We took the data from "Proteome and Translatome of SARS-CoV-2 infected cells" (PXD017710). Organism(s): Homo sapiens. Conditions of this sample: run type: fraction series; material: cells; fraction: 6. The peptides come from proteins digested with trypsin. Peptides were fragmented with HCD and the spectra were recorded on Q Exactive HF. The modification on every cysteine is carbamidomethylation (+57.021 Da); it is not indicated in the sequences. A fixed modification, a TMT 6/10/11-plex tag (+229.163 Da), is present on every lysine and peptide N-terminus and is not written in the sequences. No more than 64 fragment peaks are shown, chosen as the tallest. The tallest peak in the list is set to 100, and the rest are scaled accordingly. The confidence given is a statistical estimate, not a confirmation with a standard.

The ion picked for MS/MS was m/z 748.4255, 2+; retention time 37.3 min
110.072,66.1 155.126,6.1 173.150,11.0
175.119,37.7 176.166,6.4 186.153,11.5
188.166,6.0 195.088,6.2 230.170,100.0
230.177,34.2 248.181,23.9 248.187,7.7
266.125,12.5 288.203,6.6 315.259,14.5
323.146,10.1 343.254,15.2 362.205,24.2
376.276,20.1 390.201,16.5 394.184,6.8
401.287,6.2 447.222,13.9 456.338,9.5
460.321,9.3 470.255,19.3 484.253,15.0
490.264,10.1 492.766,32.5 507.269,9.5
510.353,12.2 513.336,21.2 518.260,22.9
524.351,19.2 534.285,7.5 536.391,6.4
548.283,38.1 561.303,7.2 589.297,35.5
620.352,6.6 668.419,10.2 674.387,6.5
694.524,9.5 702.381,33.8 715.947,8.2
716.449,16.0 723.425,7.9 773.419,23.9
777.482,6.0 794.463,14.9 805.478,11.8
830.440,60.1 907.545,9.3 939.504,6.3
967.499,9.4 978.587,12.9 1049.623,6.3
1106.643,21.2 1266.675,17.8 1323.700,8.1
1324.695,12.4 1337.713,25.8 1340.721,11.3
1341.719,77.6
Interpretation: CGAALAGHQLIR (0.99)
Mods: only the fixed ones | Molecular formula: C61[13C]4H111N20[15N]O17S | Calculated monoisotopic mass: 1494.8292 Da | Organism: Homo sapiens
Annotation:
230.17  intact tag
110.07  imm. H
830.44  b7+
548.28  b9++
175.12  y1+
589.30  b4+
702.38  b5+
362.21  a1+
773.42  b6+
518.26  b3+
1106.64  y11+
390.20  b1+
484.25  b8++
794.46  y7+
447.22  b2+
978.59  y9+
266.13  int(HQ)
323.15  int(GHQ)
490.26  a3+
967.50  b8+
907.55  y8+
723.43  y6+
561.30  a4+
394.18  int(AGHQ)
288.20  y2+
674.39  a5+
939.50  a8+
1049.62  y10+
401.29  y3+
195.09  int(GH)